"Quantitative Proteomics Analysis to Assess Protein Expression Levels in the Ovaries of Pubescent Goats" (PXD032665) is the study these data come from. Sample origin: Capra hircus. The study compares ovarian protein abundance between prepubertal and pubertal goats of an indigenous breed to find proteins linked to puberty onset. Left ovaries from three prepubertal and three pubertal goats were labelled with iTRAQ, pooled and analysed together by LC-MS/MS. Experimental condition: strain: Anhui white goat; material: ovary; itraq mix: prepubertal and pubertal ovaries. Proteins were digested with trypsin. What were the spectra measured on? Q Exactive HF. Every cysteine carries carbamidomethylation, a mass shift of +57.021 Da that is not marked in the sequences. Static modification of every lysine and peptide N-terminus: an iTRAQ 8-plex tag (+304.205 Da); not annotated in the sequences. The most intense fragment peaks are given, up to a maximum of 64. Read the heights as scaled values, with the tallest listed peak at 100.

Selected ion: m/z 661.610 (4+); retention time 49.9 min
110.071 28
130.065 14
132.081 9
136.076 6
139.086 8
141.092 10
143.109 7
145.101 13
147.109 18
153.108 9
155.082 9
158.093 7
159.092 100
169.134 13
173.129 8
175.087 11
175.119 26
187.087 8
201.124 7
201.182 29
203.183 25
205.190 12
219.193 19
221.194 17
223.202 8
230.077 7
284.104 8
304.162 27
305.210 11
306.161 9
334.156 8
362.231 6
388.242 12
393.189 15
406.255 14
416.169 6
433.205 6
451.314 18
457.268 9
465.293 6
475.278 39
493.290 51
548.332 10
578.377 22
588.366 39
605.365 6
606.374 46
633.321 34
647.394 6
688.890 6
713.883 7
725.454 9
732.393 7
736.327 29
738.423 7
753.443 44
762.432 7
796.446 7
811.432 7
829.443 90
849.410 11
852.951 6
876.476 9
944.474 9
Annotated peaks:
* 175.12 = y1 +R
* 304.16 = y2 +E
* 433.21 = y3 +E
* 633.32 = y5 +SI
* 732.39 = y6 +V
* 829.44 = y7 +P
* 944.47 = y8 +D
* 688.89 = y9^2 +K
* 738.42 = y10^2 +V
* 852.95 = y12^2 +ND
* 406.26 = b1 +T
* 493.29 = b2 +S
* 606.37 = b3 +I
* 753.44 = b4 +F
* 158.09 = y1-NH3
* 811.43 = y7-H2O
* 475.28 = b2-H2O
* 588.37 = b3-H2O
* 465.29 = a2
* 578.38 = a3
* 725.45 = a4
* 173.13 = internal SI-CO
* 201.12 = internal SI
* 230.08 = internal ND
* 306.16 = internal FW-CO
* 334.16 = internal FW
* 548.33 = internal KD
* 762.43 = internal DVKD
* 159.09 = immonium W
Putative peptide: TSIFWNDVKDPVSIEER
Confidence in the match: very high
Mods: only the fixed ones
Formula: C105[13C]14H187N29[15N]2O36
Calculated monoisotopic mass: 2642.4165 Da
Intensity explained: 60%
Backbone bonds with an ion: 14 of 16
Source protein: Eukaryotic translation initiation factor 3 subunit B (EIF3B, A0A452E278)
Protein positions: 290-306
Species: Capra hircus
Order not shown by the fragments: N6-D7, S13-I14